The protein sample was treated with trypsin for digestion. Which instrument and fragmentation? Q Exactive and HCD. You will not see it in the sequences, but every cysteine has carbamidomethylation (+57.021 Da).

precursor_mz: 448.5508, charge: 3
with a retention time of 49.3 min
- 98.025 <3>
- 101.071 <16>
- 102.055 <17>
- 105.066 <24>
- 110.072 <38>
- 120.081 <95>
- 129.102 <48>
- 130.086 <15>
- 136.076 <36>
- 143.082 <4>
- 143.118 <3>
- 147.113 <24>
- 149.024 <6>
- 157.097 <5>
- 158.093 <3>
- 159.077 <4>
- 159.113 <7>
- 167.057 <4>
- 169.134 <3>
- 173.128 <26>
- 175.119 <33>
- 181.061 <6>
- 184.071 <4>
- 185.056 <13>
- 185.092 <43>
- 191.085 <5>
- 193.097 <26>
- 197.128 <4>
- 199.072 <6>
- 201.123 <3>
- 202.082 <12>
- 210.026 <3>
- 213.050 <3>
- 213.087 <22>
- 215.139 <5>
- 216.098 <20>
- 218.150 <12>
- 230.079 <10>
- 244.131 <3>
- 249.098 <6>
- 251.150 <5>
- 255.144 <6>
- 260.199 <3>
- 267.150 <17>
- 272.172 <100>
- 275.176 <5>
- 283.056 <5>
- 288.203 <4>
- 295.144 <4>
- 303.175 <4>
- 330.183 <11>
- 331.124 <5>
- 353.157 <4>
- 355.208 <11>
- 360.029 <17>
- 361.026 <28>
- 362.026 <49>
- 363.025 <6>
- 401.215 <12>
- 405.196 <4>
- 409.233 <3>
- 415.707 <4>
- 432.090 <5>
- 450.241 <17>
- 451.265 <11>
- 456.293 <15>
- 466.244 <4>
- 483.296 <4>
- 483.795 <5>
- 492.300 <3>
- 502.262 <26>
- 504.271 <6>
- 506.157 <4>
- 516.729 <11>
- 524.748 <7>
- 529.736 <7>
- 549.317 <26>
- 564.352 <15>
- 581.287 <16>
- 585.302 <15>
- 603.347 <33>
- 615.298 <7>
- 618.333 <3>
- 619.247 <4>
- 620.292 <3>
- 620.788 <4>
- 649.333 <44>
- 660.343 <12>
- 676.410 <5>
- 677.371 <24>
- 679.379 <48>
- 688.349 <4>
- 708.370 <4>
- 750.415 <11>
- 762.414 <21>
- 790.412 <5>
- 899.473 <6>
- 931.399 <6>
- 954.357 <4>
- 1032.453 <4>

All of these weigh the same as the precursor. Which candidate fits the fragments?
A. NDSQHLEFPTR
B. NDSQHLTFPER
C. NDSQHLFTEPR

Selected: C, NDSQHLFTEPR.

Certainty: near certain, 99%
Annotated peaks: 101.071 (imm. Q), 102.055 (imm. E), 110.072 (imm. H), 120.081 (imm. F), 158.093 (y1-NH3), 175.119 (y1), 202.082 (a2), 213.050 (b2-NH3), 230.079 (b2), 255.144 (y2-NH3), 272.172 (y2), 331.124 (int(DSQ)), 353.157 (int(SQH)), 401.215 (y3), 450.241 (y7++), 466.244 (int(SQHL)), 502.262 (y4), 615.298 (y10++), 649.333 (y5), 762.414 (y6), 899.473 (y7)